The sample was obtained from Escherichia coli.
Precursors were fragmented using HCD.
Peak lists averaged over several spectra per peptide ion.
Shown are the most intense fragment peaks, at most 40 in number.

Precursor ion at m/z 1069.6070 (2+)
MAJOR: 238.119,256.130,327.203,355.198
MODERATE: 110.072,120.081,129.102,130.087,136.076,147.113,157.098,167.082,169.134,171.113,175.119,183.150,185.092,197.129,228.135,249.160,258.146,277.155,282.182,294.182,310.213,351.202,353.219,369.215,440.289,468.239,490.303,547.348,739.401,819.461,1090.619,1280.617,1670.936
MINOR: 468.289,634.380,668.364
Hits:
- PSAVLPLAADLSAINASSLTVK: 0.90
Formula: C95H164N24O31 | Monoisotopic mass: 2137.1994 Da | Matched intensity: 66% | Bond coverage: 9 of 21 | Protein's organism: Escherichia coli
What each peak is: 256.130 is b_3, 355.198 is b_4, 327.203 is a_4, 238.119 is b_3-18, 147.113 is y_1, 185.092 is b_2, 129.102 is y_1-18, 440.289 is a_5, 167.082 is b_2-18, 228.135 is a_3, 1670.936 is y_17, 282.182 is internal PLA, 819.461 is y_8, 353.219 is internal PLAA, 1090.619 is y_11, 258.146 is internal SAV, 310.213 is internal VLP, 171.113 is internal AV, 130.087 is y_1-17, 547.348 is y_5, 157.098 is a_2, 634.380 is y_6, 468.289 is b_5